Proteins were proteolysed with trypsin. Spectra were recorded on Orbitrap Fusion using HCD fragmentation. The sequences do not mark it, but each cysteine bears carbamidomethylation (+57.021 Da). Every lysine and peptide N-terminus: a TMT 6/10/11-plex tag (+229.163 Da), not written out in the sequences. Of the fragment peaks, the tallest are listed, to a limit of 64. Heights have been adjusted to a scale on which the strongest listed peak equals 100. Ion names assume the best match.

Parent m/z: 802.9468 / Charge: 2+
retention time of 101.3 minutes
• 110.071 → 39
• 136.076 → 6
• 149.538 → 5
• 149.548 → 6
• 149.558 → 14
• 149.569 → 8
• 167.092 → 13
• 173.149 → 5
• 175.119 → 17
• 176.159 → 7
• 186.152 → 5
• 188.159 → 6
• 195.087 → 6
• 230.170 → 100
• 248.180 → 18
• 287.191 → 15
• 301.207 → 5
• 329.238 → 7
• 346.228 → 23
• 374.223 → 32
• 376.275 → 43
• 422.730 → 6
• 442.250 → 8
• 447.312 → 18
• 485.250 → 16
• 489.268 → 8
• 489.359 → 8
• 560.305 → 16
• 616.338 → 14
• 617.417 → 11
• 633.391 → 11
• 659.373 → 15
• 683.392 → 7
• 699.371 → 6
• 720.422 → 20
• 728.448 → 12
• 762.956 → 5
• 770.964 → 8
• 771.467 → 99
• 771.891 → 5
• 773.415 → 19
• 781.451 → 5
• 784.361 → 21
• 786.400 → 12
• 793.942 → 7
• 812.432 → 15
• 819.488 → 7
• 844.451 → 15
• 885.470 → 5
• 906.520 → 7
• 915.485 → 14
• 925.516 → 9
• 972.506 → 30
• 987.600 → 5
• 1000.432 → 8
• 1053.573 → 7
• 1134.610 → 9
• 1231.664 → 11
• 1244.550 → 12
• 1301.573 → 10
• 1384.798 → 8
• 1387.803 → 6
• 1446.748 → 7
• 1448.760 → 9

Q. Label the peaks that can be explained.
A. 230.170 -> whole tag; 287.191 -> b1; 346.228 -> a2; 374.223 -> b2; 376.275 -> y1; 447.312 -> y2; 616.338 -> y9++; 633.391 -> y3; 699.371 -> b5; 720.422 -> y4; 786.400 -> b6; 793.942 -> p-H2O++; 819.488 -> y5; 885.470 -> b7; 906.520 -> y6; 972.506 -> b8; 1134.610 -> y8; 1231.664 -> y9

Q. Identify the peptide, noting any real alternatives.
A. GSPPMSVSWAK
Probability: 99%

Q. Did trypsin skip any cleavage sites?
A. Zero.

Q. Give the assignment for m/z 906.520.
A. You are looking at y6 at m/z 906.520, which corresponds to the last 6 residues (SVSWAK), charge 1+.

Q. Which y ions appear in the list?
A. y1, y2, y3, y4, y5, y6, y8 and y9.